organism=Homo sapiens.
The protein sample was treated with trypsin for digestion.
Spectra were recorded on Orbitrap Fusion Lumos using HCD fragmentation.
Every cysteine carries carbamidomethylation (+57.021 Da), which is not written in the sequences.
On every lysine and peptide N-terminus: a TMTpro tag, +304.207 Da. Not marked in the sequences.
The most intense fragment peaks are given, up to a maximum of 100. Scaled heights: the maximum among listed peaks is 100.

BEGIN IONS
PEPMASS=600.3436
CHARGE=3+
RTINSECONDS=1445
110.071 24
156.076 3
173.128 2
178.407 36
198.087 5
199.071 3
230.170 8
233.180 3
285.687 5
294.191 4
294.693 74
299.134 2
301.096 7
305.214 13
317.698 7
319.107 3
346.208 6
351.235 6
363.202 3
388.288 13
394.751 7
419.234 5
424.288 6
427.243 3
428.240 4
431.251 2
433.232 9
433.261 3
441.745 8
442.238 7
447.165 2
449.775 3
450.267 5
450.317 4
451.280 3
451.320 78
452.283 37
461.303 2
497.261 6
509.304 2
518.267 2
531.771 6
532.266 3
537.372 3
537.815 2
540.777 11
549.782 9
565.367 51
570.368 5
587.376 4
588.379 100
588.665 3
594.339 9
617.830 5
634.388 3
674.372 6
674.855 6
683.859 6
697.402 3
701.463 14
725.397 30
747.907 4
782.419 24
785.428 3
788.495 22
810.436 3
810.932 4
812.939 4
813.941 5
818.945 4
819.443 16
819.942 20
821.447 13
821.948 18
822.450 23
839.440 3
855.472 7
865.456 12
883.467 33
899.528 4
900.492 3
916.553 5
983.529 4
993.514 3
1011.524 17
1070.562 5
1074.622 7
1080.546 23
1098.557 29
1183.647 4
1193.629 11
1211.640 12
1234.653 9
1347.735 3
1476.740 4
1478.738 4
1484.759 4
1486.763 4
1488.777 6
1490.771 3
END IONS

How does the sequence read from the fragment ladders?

The precursor has m/z 600.3436 and charge 3+, which gives a neutral mass of 1798.009 Da.

y ladder as read from the C-terminus, with water plus a proton (19.018) as the base:
y1 451.320: +432.302 = K(+304.21)
y2 588.379: +137.059 = H
y3 701.463: +113.084 = L/I
y4 788.495: +87.032 = S
y5 916.553: +128.058 = Q
y7 1074.622: +158.069 = a gap that may be A + S, or G + T (this step gives no order)
y8 1234.653: +160.031 = C(+57.02)
y9 1347.735: +113.082 = L/I
From: last y ion; to: whole peptide (MH+); difference: 451.28 = F with the terminal +304.21

b-ion series, N-terminus onward, starting at 1.007 (a proton):
b1 452.283: +451.276 = F with the terminal +304.21
b2 565.367: +113.084 = L/I
b3 725.397: +160.030 = C(+57.02)
b4 782.419: +57.022 = G
b5 883.467: +101.048 = T
b6 1011.524: +128.057 = Q
b7 1098.557: +87.033 = S
b8 1211.640: +113.083 = L/I
Subtract the last b ion from the whole peptide (MH+, less water): 569.37 = a gap that may be H + K(+304.21) (this step gives no order)

FICGTQSIHK, calculated mass 1798.006 Da, is the peptide that was matched. The steps do not tell L from I, so the letters chosen there are not shown by the ladders.

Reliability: 0.99
Interpreted peaks:
- 451.32: y1
- 588.38: y2
- 294.69: y2++
- 701.46: y3
- 351.24: y3++
- 788.50: y4
- 394.75: y4++
- 916.55: y5
- 509.30: y6++
- 1074.62: y7
- 537.82: y7++
- 1234.65: y8
- 617.83: y8++
- 1347.74: y9
- 674.37: y9++
- 452.28: b1
- 565.37: b2
- 725.40: b3
- 782.42: b4
- 883.47: b5
- 1011.52: b6
- 1098.56: b7
- 1211.64: b8
- 674.86: b9++
- 570.37: y2-H2O
- 899.53: y5-NH3
- 449.78: y5-H2O++
- 450.27: y5-NH3++
- 865.46: b5-H2O
- 993.51: b6-H2O
- 1080.55: b7-H2O
- 1193.63: b8-H2O
- 424.29: a1
- 537.37: a2
- 697.40: a3
- 855.47: a5
- 983.53: a6
- 1070.56: a7
- 1183.65: a8
- 594.34: p-H2O+++
- 301.10: CGT-H2O internal
- 319.11: CGT internal
- 447.17: CGTQ internal
- 110.07: imm. H
- 305.21: intact tag